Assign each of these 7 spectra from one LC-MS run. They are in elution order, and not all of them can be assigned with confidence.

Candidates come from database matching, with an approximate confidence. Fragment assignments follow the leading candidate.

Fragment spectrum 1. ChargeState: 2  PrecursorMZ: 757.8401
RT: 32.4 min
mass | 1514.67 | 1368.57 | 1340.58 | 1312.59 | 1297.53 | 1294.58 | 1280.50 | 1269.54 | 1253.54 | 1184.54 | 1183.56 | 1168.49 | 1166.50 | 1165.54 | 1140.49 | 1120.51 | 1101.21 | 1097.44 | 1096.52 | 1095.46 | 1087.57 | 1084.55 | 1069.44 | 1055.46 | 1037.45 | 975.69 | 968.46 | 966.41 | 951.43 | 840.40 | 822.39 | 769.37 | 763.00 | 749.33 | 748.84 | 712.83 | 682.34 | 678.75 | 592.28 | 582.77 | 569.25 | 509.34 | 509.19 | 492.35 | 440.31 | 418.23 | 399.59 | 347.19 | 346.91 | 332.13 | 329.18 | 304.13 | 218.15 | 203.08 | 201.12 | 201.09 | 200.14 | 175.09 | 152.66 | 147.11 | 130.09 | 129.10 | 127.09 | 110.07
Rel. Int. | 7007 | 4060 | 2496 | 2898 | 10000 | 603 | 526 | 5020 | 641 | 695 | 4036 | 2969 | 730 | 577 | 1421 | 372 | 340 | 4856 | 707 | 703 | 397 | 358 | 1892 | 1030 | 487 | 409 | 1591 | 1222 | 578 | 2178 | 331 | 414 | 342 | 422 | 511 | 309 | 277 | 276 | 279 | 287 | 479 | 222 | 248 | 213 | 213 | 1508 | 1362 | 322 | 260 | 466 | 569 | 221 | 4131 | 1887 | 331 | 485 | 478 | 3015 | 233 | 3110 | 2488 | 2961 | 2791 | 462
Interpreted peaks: 147.11 is y1 | 218.15 is y2 | 347.19 is y3 | 418.23 is y4 | 569.25 is y5 | 682.34 is y6 | 769.37 is y7 | 840.40 is y8 | 968.46 is y9 | 1096.52 is y10 | 1183.56 is y11 | 592.28 is y11++ | 1312.59 is y12 | 203.08 is b2 | 332.13 is b3 | 1097.44 is b10 | 1168.49 is b11 | 1297.53 is b12 | 1368.57 is b13 | 129.10 is y1-H2O | 130.09 is y1-NH3 | 200.14 is y2-H2O | 201.12 is y2-NH3 | 329.18 is y3-H2O | 822.39 is y8-H2O | 951.43 is y9-NH3 | 1165.54 is y11-H2O | 1294.58 is y12-H2O | 1280.50 is b12-NH3 | 175.09 is a2 | 304.13 is a3 | 1140.49 is a11 | 1269.54 is a12 | 1340.58 is a13 | 748.84 is precursor-H2O++ | 749.33 is precursor-NH3++ | 1514.67 is precursor | 201.09 is int AE
Ranking:
1. AMESQQASLEAEAK plus a sodium ion in place of a proton (+21.982 Da), site not determined: 0.90

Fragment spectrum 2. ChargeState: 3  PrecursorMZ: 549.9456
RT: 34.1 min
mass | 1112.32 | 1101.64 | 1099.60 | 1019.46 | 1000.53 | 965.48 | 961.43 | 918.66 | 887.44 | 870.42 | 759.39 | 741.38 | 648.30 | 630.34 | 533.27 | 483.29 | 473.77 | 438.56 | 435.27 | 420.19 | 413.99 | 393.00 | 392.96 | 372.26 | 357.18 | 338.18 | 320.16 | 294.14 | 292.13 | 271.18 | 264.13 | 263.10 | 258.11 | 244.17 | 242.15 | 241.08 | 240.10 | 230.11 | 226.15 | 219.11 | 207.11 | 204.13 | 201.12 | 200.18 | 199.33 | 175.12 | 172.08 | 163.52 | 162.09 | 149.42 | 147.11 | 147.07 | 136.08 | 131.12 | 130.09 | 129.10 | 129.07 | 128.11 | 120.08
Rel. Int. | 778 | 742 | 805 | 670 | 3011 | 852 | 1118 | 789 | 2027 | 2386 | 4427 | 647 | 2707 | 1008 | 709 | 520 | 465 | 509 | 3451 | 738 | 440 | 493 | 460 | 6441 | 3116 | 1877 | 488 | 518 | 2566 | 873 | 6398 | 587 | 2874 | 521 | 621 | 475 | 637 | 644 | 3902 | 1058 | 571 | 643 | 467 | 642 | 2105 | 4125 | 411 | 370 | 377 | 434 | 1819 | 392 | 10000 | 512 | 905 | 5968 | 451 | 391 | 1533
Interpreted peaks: 147.11 is y1 | 372.26 is y3 | 630.34 is y5 | 759.39 is y6 | 887.44 is y7 | 1000.53 is y8 | 1099.60 is y9 | 129.07 is b1 | 292.13 is b2 | 420.19 is b3 | 648.30 is b5 | 129.10 is y1-H2O | 130.09 is y1-NH3 | 483.29 is y4-H2O | 242.15 is y4-H2O++ | 741.38 is y6-H2O | 870.42 is y7-NH3 | 264.13 is a2 | 226.15 is int PK | 230.11 is int QE-CO | 240.10 is int QE-H2O | 258.11 is int QE | 357.18 is int QEV | 136.08 is immonium Y
Ranking:
1. [Carbamidomethyl]-AYQEVLQEEEPKK: 0.85
Mods: carbamidomethylation on the N-terminus
Calculated mass: 1646.8152 Da
Error: -0.1 ppm
Order not fixed by the main ion series: P11-K12

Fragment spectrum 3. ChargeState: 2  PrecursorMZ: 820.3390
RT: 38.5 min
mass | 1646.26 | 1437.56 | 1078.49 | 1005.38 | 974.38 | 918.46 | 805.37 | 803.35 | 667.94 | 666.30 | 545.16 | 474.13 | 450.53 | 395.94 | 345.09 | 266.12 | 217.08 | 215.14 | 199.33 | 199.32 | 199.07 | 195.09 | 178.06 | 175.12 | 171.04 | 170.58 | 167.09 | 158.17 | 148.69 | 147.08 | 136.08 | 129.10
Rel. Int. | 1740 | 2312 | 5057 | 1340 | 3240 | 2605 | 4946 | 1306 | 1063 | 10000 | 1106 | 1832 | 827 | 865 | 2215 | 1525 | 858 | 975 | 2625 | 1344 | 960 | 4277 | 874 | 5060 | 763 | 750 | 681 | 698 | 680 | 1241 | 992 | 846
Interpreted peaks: 175.12 is y1 | 666.30 is y5 | 345.09 is b3 | 474.13 is b4 | 545.16 is b5 | 974.38 is b8 | 805.37 is y6-NH3 | 918.46 is y7-NH3 | 1078.49 is y8-NH3 | 199.07 is int SE-H2O | 217.08 is int SE | 136.08 is immonium Y
Ranking:
1. C[Carbamidomethyl]N[Ammonia-loss]SEAC[Carbamidomethyl]IRPAC[Carbamidomethyl]YR: 0.40

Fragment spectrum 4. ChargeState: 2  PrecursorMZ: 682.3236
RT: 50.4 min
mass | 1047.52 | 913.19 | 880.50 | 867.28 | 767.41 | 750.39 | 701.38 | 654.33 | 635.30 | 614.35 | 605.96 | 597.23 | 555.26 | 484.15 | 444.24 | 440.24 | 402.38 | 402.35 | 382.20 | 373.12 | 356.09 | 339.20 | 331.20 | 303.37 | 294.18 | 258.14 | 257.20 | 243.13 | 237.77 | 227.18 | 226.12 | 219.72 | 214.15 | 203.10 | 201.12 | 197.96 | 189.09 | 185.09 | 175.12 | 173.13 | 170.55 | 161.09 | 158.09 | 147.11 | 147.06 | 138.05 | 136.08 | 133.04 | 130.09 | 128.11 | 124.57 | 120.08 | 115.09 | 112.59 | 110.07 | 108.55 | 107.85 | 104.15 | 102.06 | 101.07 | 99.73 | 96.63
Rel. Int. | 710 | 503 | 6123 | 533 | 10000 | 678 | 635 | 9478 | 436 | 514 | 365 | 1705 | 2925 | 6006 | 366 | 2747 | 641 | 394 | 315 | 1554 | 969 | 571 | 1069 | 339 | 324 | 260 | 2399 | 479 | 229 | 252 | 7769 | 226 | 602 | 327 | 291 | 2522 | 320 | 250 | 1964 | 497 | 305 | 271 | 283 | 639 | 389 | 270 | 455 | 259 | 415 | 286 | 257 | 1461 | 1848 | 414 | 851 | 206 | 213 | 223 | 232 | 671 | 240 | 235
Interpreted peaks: 175.12 is y1 | 440.24 is y3 | 555.26 is y4 | 654.33 is y5 | 767.41 is y6 | 880.50 is y7 | 356.09 is b3 | 484.15 is b4 | 597.23 is b5 | 158.09 is y1-NH3 | 750.39 is y6-NH3 | 226.12 is int PQ | 227.18 is int LI | 339.20 is int PQL | 101.07 is immonium Q | 110.07 is immonium H
Ranking:
1. C[Pyro-carbamidomethyl]DPQLIVDQHR: 0.70

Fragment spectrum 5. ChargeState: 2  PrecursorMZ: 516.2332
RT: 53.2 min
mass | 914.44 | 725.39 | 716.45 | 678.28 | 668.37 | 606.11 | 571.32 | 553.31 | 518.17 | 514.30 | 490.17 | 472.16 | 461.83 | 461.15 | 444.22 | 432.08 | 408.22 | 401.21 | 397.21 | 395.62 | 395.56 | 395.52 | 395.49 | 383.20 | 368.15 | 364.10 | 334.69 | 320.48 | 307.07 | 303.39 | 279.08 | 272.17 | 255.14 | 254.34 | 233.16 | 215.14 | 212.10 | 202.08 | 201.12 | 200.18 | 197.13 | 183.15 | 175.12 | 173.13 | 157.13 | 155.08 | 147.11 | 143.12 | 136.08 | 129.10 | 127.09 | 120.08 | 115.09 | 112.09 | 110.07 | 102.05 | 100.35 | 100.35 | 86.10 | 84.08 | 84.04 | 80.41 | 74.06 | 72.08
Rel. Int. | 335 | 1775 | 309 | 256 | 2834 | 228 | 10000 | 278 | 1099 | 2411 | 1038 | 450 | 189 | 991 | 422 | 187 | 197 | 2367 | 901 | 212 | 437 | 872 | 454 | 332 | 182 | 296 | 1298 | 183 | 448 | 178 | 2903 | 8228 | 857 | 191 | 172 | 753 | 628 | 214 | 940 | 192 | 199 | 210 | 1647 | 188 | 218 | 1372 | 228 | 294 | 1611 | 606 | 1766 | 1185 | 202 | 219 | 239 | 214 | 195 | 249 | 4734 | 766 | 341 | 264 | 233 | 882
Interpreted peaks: 175.12 is y1 | 272.17 is y2 | 401.21 is y3 | 514.30 is y4 | 571.32 is y5 | 668.37 is y6 | 334.69 is y6++ | 725.39 is y7 | 307.07 is b2 | 364.10 is b3 | 461.15 is b4 | 518.17 is b5 | 255.14 is y2-NH3 | 383.20 is y3-H2O | 553.31 is y5-H2O | 279.08 is a2 | 490.17 is a5 | 127.09 is int GP-CO | 155.08 is int GP | 212.10 is int GPG | 397.21 is int PGLE | 84.04 is immonium E-H2O | 86.10 is immonium L/I | 102.05 is immonium E | 112.09 is immonium R-NH3 | 136.08 is immonium Y
Ranking:
1. C[Pyro-carbamidomethyl]YGPGLEPR: 0.75

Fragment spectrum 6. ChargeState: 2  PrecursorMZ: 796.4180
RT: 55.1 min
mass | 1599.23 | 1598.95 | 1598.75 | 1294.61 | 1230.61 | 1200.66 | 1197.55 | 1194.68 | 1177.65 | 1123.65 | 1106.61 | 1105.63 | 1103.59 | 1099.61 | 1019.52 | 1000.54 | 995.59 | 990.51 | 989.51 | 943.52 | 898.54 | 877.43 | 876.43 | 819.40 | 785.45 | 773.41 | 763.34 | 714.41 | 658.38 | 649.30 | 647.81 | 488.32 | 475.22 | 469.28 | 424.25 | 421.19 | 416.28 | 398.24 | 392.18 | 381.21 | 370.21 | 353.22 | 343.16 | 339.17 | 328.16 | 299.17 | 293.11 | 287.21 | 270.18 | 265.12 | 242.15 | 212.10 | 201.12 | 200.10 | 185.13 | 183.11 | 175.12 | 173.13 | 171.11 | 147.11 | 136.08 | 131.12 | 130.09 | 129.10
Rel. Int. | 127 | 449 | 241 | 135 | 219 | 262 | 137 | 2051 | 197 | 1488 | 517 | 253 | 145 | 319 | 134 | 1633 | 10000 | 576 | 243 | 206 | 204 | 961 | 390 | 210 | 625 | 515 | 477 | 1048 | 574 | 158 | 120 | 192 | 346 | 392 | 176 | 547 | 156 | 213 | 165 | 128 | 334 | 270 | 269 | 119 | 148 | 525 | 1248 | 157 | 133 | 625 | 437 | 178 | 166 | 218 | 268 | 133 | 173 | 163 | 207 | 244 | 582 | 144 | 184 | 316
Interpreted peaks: 147.11 is y1 | 416.28 is y4 | 658.38 is y6 | 773.41 is y7 | 943.52 is y9 | 1000.54 is y10 | 1099.61 is y11 | 1200.66 is y12 | 293.11 is b2 | 392.18 is b3 | 129.10 is y1-H2O | 130.09 is y1-NH3 | 475.22 is b4-H2O | 265.12 is a2 | 270.18 is int GVL | 343.16 is int LN[Deamidated]N | 398.24 is int QGVL | 136.08 is immonium Y
Ranking:
1. YEVTVGGLN[Deamidated]NQGVLK: 0.95
Mods: deamidation on N9
Calculated mass: 1590.8253 Da
Error: -2.4 ppm
Order not fixed by the main ion series: Y1-E2, G7-L8, N10-Q11, G12-L14

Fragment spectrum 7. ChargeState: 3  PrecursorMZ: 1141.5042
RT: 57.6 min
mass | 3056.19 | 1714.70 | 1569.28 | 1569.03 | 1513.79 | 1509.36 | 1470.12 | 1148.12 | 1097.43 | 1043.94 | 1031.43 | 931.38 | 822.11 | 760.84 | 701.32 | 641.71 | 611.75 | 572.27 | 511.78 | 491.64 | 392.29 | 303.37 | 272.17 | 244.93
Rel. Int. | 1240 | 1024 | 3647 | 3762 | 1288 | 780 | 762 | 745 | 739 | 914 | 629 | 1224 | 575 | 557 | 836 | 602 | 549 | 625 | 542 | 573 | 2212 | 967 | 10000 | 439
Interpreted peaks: 272.17 is y2 | 572.27 is y5 | 701.32 is y6 | 931.38 is y8 | 1714.70 is y15
Ranking:
1. TM[Oxidation]N[Deamidated]GVSTSDSLIVPTTSPDQTNEVDDEGQDPR: 0.55

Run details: Organism of origin: Schistosoma mansoni. Sample details: material: esophageal fragment of adult worm; time: adult, 45 days after mouse infection. Enzyme used for proteolysis: trypsin. MS instrument: Q Exactive HF.